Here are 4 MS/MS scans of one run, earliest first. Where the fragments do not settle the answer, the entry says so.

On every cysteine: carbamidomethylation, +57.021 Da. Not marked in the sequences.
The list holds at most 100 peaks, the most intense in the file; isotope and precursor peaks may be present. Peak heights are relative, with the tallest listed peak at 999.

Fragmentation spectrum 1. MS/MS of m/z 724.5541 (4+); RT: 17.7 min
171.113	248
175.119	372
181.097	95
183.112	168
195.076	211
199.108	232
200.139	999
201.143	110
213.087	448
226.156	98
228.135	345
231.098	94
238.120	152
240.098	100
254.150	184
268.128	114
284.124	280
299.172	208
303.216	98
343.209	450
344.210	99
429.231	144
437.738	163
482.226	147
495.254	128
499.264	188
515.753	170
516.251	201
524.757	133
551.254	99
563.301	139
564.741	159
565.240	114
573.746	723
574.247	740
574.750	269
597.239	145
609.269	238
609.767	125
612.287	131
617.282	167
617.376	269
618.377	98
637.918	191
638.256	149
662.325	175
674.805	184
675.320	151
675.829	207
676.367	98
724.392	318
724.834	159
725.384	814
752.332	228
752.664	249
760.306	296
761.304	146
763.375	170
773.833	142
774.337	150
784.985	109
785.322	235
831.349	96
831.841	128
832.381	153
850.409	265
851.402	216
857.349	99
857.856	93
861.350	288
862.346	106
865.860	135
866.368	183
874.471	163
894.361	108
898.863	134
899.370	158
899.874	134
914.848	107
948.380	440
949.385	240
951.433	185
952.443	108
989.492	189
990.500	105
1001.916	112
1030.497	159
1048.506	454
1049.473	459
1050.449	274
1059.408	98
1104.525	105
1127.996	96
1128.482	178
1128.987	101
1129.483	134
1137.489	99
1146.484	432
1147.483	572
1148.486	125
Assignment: NLAKPGVTSTS[Phospho]DS[Phospho]EDEDDQEGEKKR
Conf.: 80%
Also possible: NLAKPGVTST[Phospho]SDS[Phospho]EDEDDQEGEKKR (5%); NLAKPGVTS[Phospho]TSDS[Phospho]EDEDDQEGEKKR (5%); NLAKPGVT[Phospho]STSDS[Phospho]EDEDDQEGEKKR (5%)
Same sequence; the site is what is uncertain.
Protein: PC4 and SFRS1-interacting protein (Psip1, Q99JF8); Organism: Mus musculus
Fragment ions for the first candidate:
- y1, 175.119
- a2, 200.139
- a2 M+1, 201.143
- b2, 228.135
- b5-NH3(2+), 254.150
- b3, 299.172
- y2, 303.216
- y7-NH3(2+), 429.231
- y7(2+), 437.738
- y8(2+), 495.254
- y10(2+), 617.282
- y5, 617.376
- y5 M+1, 618.377
- y11(2+), 674.805
- y13-H3PO4(2+), 773.833
- y13-H3PO4(2+) M+1, 774.337
- y14-H3PO4(2+), 831.349
- y7, 874.471
- y15-H3PO4(2+), 914.848
- y8, 989.492
- y8 M+1, 990.500
- y18-H3PO4(2+), 1059.408
- y9, 1104.525

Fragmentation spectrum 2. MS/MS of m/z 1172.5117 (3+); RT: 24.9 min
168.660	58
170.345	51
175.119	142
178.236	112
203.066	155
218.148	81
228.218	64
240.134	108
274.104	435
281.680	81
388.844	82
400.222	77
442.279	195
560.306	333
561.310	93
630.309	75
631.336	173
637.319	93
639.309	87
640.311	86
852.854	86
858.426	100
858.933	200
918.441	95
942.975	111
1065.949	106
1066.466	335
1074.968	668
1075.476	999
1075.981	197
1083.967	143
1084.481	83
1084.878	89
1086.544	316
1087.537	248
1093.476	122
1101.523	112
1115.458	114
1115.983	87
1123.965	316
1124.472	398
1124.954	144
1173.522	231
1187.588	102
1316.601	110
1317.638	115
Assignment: SDAAPAASDS[Phospho]KPSS[Phospho]AEPAPSSKETPAASEAPSSAAK
Conf.: 10%
Also possible: SDAAPAASDSKPS[Phospho]S[Phospho]AEPAPSSKETPAASEAPSSAAK (10%); SDAAPAASDS[Phospho]KPS[Phospho]SAEPAPSSKETPAASEAPSSAAK (10%); SDAAPAAS[Phospho]DSKPS[Phospho]SAEPAPSSKETPAASEAPSSAAK (10%)
Same sequence; the site is what is uncertain.
Fragment ions for the first candidate:
- b2, 203.066
- y2, 218.148
- int(AAP), 240.134
- b3, 274.104
- y6, 560.306
- y6 M+1, 561.310
- int(PSSKET), 630.309
- y7, 631.336
- y18(2+), 858.426
- y18(2+) M+1, 858.933
- y10, 918.441
- y12, 1086.544
- b23-H3PO4(2+), 1115.983
- y13, 1187.588
- y27-H3PO4(2+), 1316.601

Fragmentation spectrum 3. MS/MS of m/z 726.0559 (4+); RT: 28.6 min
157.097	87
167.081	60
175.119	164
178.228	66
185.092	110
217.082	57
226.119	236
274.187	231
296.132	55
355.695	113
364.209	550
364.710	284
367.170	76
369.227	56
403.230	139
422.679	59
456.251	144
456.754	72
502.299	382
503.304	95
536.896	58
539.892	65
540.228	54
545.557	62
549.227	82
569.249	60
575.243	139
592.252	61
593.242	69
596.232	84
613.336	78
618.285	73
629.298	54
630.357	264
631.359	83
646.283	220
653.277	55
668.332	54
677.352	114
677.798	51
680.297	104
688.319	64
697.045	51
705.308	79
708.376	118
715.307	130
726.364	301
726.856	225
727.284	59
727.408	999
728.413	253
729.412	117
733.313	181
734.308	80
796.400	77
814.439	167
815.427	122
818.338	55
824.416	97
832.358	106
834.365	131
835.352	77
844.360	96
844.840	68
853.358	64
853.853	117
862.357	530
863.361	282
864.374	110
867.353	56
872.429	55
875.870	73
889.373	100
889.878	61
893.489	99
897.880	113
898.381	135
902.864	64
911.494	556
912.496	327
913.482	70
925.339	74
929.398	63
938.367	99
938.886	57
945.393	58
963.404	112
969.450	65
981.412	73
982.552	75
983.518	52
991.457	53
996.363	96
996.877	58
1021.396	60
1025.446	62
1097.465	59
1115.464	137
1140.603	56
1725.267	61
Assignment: SRDESASETST[Phospho]PS[Phospho]EHSAAPSPQVEVR
Conf.: 40%
Also possible: SRDESASETS[Phospho]T[Phospho]PSEHSAAPSPQVEVR (30%); SRDESASETS[Phospho]TPS[Phospho]EHSAAPSPQVEVR (15%); SRDESASETSTPS[Phospho]EHS[Phospho]AAPSPQVEVR (5%)
Same sequence; the site is what is uncertain.
Protein: Unconventional myosin-XVIIIa (Myo18a, Q9JMH9); Organism: Mus musculus
Fragment ions for the first candidate:
- int(PS-CO), 157.097
- int(PS-H2O), 167.081
- y1, 175.119
- int(PS), 185.092
- int(ES), 217.082
- int(PQ), 226.119
- y2, 274.187
- y6-NH3(2+), 355.695
- y6(2+), 364.209
- y6(2+) M+1, 364.710
- int(HSAA), 367.170
- y3, 403.230
- b8-H2O(2+), 422.679
- y8(2+), 456.251
- y8(2+) M+1, 456.754
- y4, 502.299
- y4 M+1, 503.304
- b5, 575.243
- y5-NH3, 613.336
- a6, 618.285
- y5, 630.357
- y5 M+1, 631.359
- b6, 646.283
- b7-H2O, 715.307
- b7, 733.313
- y7, 814.439
- a8, 834.365
- b8, 862.357
- b8 M+1, 863.361
- y8-H2O, 893.489
- y8, 911.494
- y8 M+1, 912.496
- b9-H2O, 945.393
- b9, 963.404
- y11, 1140.603

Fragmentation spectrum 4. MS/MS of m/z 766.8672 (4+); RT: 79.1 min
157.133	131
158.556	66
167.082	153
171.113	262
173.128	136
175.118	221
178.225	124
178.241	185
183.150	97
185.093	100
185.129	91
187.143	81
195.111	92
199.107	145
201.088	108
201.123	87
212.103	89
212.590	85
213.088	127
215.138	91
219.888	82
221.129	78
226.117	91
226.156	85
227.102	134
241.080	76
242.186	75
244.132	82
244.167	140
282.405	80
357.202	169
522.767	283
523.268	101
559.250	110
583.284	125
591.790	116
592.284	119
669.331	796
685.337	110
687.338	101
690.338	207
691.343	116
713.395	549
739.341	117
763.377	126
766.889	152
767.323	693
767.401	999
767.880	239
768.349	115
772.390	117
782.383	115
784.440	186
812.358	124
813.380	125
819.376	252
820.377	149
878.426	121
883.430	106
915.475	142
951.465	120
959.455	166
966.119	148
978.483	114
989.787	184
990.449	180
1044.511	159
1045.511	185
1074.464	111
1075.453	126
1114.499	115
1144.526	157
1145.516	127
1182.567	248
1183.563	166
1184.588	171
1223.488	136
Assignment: VAEQTFIKDDY[Phospho]LETLSSPKECGLGQR
Conf.: 30%
Also possible: VAEQTFIKDDYLETLSS[Phospho]PKECGLGQR (25%); VAEQTFIKDDYLET[Phospho]LSSPKECGLGQR (15%); VAEQTFIKDDYLETLS[Phospho]SPKECGLGQR (15%)
Same sequence; the site is what is uncertain.
Protein: SH3-containing GRB2-like protein 3-interacting protein 1 (Sgip1, Q8VD37); Organism: Mus musculus
Fragment ions for the first candidate:
- b2, 171.113
- y1, 175.118
- y9(2+), 522.767
- y9(2+) M+1, 523.268
- y6, 690.338
- y6 M+1, 691.343
- b7-NH3, 772.390
- y7, 819.376
- y7 M+1, 820.377
- y16(2+), 959.455
- y9, 1044.511
- y9 M+1, 1045.511
- y18(2+), 1074.464

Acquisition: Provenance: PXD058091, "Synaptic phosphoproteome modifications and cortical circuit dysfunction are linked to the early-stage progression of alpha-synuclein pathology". The sample analysed here came from Mus musculus. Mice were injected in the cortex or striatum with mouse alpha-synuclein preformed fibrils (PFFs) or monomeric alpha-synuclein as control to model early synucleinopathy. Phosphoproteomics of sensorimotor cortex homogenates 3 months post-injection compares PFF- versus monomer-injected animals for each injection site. Conditions of this sample: strain: C57; material: sensorimotor cortex homogenate; treatment: monomeric alpha-synuclein (control); time: 3 months post-injection; extract: phosphopeptide enrichment (PolyMAC). The digestion used trypsin. Instrument: Orbitrap Fusion Lumos, HCD.